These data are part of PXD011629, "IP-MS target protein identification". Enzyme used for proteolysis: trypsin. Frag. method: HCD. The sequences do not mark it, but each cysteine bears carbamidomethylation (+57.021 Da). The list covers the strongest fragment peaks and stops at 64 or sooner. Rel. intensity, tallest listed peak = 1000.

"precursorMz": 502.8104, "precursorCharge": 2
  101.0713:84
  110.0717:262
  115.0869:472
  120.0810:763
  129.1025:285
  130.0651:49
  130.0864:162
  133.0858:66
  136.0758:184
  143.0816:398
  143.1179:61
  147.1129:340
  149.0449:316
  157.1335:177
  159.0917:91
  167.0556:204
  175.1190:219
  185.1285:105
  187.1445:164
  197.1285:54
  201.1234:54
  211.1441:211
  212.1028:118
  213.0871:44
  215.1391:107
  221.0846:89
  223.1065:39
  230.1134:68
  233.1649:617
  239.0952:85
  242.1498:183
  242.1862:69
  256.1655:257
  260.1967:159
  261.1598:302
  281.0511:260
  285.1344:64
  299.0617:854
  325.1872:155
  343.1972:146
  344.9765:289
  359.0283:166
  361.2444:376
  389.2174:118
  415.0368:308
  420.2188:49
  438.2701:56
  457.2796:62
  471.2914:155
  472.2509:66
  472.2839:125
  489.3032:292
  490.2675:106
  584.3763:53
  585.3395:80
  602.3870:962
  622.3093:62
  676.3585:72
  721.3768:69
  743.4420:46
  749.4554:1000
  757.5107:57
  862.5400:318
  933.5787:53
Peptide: AALFLQTLK
ID confidence: 99%
Also possible: nothing close
Mods: none
Intensity explained: 65%
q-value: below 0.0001
Order not fixed by the main ion series: none
Assignments:
147.1129 → y(1)
260.1967 → y(2)
361.2444 → y(3)
489.3032 → y(4)
602.3870 → y(5)
749.4554 → y(6)
862.5400 → y(7)
933.5787 → y(8)
143.0816 → b(2)
256.1655 → b(3)
129.1025 → y(1)-18
130.0864 → y(1)-17
242.1862 → y(2)-18
471.2914 → y(4)-18
584.3763 → y(5)-18
115.0869 → a(2)
157.1335 → internal AL-28
185.1285 → internal AL
187.1445 → internal TL-28
197.1285 → internal TL-18
212.1028 → internal QT-18
215.1391 → internal TL
230.1134 → internal QT
233.1649 → internal LF-28
242.1498 → internal LQ
261.1598 → internal LF
325.1872 → internal LQT-18
343.1972 → internal LQT
389.2174 → internal FLQ
490.2675 → internal FLQT
101.0713 → imm(Q)
120.0810 → imm(F)